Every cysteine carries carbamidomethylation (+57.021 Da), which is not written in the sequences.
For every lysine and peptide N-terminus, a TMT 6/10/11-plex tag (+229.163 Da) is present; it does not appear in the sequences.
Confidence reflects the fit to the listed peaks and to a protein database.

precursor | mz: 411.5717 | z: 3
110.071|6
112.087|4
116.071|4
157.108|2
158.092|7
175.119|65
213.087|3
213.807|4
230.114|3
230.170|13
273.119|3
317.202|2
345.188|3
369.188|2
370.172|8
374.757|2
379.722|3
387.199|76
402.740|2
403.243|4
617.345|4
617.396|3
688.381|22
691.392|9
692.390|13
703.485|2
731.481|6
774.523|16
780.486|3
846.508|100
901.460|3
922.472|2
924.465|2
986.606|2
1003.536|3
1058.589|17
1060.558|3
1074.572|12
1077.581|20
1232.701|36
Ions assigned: {"175.119": "y1 +R", "387.199": "y3 +PD", "317.202": "b1 +S", "731.481": "b3 +GK", "846.508": "b4 +D", "1058.589": "b6 +PD", "157.108": "y1-H2O", "158.092": "y1-NH3", "273.119": "y2-NH3", "369.188": "y3-H2O", "370.172": "y3-NH3", "703.485": "a3", "1232.701": "parent", "213.087": "internal DP", "112.087": "imm. R-NH3", "230.170": "tag ion"}
Best match: SGKDPDR, 0.85
Modified residues: only the fixed ones
Chemical formula: C46[13C]8H91N13[15N]2O17
Intensity explained: 70%
Bonds covered: 4 of 6
Source protein: Serum amyloid A-4 protein (SAA4, P35542)
Position in protein: 114-120
Stretches of unproven order: G2-K3, P5-D6

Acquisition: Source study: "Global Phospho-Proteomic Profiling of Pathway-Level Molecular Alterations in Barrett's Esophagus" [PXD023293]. The biological material was derived from Homo sapiens. Experimental condition: material: esophageal biopsy; multiplexed: Barrett's esophagus, paired adjacent normal and non-Barrett's control biopsies. Proteolysis was carried out with trypsin. The instrument was Q Exactive HF-X. Note that fragments of known charge are reported as if singly charged.